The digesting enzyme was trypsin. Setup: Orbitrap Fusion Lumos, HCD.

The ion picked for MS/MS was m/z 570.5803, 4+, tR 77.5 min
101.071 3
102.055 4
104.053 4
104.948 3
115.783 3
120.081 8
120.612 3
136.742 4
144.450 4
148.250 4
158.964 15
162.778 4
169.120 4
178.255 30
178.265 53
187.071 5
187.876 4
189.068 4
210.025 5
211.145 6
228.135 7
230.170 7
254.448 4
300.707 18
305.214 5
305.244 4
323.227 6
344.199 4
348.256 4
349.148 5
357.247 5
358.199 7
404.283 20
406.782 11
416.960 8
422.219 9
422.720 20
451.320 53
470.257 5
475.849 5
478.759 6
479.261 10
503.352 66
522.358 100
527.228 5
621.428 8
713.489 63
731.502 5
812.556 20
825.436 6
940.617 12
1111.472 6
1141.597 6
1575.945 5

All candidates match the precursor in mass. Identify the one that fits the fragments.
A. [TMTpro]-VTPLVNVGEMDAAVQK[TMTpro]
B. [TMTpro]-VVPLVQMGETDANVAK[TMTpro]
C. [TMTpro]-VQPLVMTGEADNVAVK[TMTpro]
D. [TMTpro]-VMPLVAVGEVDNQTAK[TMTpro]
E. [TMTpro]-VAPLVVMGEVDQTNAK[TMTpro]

Choice B, [TMTpro]-VVPLVQMGETDANVAK[TMTpro]. Matches among the b and y ions: 2 for A, 8 for B, 3 for C, 3 for D and 3 for E.

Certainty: firm, 99%
Annotation: 101.071 -> Q immonium, 102.055 -> E immonium, 104.053 -> M immonium, 187.071 -> internal-GE, 189.068 -> internal-MG, 211.145 -> internal-PL, 228.135 -> internal-VQ, 305.214 -> intact tag, 404.283 -> b1, 451.320 -> y1, 503.352 -> b2, 522.358 -> y2, 621.428 -> y3, 713.489 -> b4, 812.556 -> b5, 940.617 -> b6